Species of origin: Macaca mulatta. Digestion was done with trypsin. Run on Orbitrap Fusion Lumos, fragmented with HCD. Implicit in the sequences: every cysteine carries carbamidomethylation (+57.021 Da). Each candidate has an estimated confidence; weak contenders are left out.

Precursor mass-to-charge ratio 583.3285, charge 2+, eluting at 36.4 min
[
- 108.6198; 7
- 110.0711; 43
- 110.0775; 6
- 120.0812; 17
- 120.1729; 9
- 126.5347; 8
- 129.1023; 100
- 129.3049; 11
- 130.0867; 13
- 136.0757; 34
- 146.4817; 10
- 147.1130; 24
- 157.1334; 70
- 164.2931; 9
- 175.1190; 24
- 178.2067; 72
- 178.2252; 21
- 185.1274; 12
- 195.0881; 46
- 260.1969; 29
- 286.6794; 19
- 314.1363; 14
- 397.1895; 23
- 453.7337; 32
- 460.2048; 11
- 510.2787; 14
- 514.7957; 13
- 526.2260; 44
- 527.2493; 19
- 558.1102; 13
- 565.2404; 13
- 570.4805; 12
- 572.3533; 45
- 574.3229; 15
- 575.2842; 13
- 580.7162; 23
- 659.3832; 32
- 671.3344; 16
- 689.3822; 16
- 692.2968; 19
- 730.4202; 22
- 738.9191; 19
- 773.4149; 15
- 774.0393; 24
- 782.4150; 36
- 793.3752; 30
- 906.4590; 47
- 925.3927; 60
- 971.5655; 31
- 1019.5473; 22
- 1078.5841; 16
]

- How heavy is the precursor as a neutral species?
  It is 1164.642 Da, since (m/z − 1.00728) × 2 gives that value.

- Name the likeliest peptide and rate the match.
  HGHQSVFLIK
ID confidence: 99%

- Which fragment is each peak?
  {"y1": 147.1130, "y2": 260.1969, "y8": 971.5655, "y9++": 514.7957, "b2": 195.0881, "b4": 460.2048, "b7": 793.3752, "b7++": 397.1895, "b8": 906.4590, "b8++": 453.7337, "b9": 1019.5473, "b9++": 510.2787, "y1-H2O": 129.1023, "y1-NH3": 130.0867, "b3-H2O": 314.1363, "precursor-H2O++": 574.3229, "immonium H": 110.0711, "immonium F": 120.0812}

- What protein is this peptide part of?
  Hemopexin (EGK_06541, G7NE15), residues 103 to 112 (shared; other genes: 1).

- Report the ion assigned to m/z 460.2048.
  At m/z 460.2048: b4, corresponding to the first 4 residues (HGHQ), charge 1+.

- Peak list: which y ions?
  y1, y2, y8 and y9.